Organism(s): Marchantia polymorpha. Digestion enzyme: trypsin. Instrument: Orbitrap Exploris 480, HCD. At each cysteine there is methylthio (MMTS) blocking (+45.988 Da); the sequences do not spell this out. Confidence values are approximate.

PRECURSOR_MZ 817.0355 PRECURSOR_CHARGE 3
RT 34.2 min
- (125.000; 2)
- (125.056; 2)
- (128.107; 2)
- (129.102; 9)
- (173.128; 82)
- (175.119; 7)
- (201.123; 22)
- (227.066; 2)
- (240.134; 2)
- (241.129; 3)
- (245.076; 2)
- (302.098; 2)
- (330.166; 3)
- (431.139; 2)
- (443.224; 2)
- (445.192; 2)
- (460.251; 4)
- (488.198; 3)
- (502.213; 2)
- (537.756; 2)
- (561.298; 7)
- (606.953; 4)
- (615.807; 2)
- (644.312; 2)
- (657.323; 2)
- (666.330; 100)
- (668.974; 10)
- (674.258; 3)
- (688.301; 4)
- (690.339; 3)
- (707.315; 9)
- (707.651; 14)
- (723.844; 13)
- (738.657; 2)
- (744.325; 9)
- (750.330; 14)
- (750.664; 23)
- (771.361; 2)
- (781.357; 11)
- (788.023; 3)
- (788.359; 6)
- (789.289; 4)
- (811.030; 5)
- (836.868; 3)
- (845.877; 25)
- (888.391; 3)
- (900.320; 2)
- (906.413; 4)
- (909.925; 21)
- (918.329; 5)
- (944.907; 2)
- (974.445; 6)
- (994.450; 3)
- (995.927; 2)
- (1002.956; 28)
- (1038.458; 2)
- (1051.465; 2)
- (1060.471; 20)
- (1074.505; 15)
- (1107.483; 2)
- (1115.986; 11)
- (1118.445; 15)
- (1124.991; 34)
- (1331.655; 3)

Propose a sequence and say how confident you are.
1. SIEDGEKEDDTRPASEETPSTR (confidence 99%)

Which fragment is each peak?
666.330 = y12 2+, 173.128 = a2, 1124.991 = y20 2+, 1002.956 = y18 2+, 845.877 = y15 2+, 750.664 = y20 3+ 13C, 201.123 = b2, 909.925 = y16 2+, 1060.471 = y19 2+, 1118.445 = b10, 1074.505 = y10, 750.330 = y20 3+, 707.651 = y19 3+ 13C, 723.844 = y13 2+, 781.357 = y14 2+, 1115.986 = y20-H2O 2+, 707.315 = y19 3+, 561.298 = y5, 175.119 = y1, 788.359 = y21 3+ 13C, 974.445 = y17 2+, 811.030 = precursor-H2O 3+, 688.301 = b12 2+, 460.251 = y4, 906.413 = y8, 836.868 = y15-H2O 2+, 690.339 = y6, 994.450 = y18-NH3 2+, 788.023 = y21 3+, 1331.655 = y12, 888.391 = b8, 330.166 = b3, 488.198 = internal KEDD, 657.323 = y12-H2O 2+, 1051.465 = y19-H2O 2+, 445.192 = b4, 443.224 = y4-NH3, 944.907 = b17 2+, 615.807 = y11 2+, 537.756 = y10 2+, 245.076 = internal ED, 431.139 = internal EDGE, 502.213 = b5, 302.098 = internal EDG, 227.066 = internal ED-H2O